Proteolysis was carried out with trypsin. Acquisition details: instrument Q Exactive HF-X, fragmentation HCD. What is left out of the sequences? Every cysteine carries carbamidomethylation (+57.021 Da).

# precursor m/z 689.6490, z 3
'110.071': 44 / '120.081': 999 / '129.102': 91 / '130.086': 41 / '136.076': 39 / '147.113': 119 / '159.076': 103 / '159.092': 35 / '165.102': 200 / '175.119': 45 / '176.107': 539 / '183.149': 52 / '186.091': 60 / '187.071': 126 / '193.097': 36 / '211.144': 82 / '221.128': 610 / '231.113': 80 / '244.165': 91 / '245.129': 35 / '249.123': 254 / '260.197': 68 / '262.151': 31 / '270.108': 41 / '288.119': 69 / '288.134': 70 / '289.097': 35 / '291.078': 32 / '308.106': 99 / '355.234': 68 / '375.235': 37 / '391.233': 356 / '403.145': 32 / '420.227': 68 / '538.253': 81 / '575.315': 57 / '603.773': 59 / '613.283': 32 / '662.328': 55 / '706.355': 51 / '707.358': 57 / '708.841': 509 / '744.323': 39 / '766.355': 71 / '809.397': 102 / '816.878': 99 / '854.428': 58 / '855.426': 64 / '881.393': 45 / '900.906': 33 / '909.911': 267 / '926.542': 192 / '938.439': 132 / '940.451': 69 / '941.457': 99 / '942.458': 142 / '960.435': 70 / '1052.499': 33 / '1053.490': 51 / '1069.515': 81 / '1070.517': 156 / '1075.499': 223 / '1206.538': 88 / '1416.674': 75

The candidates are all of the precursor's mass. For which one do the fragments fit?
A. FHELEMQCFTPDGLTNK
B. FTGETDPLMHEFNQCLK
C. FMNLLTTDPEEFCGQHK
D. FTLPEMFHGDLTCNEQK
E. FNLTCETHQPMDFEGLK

The answer is FTGETDPLMHEFNQCLK, option B.

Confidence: secure, 99%
Assigned peaks:
147.113 → y(1)+
260.197 → y(2)+
420.227 → y(3)+
662.328 → y(5)+
809.397 → y(6)+
938.439 → y(7)+
1075.499 → y(8)+
538.253 → y(8)++
1206.538 → y(9)+
603.773 → y(9)++
1416.674 → y(11)+
708.841 → y(11)++
766.355 → y(12)++
816.878 → y(13)++
881.393 → y(14)++
909.911 → y(15)++
960.435 → y(16)++
249.123 → b(2)+
129.102 → y(1)-H2O+
130.086 → y(1)-NH3+
900.906 → y(15)-H2O++
231.113 → b(2)-H2O+
288.134 → b(3)-H2O+
221.128 → a(2)+
159.076 → internal TG
183.149 → internal PL-CO
187.071 → internal GE
211.144 → internal PL
270.108 → internal TGE-H2O
288.119 → internal TGE
289.097 → internal QC
403.145 → internal GETD
110.071 → imm H
120.081 → imm F
Likely co-fragmented peptide: FCQSFMAELSR [z=2] - y(1)+ 175.119, y(2)+ 262.151, b(2)+ 308.106, y(3)+ 375.235, y(5)+ 575.315, y(6)+ 706.355, y(8)+ 940.451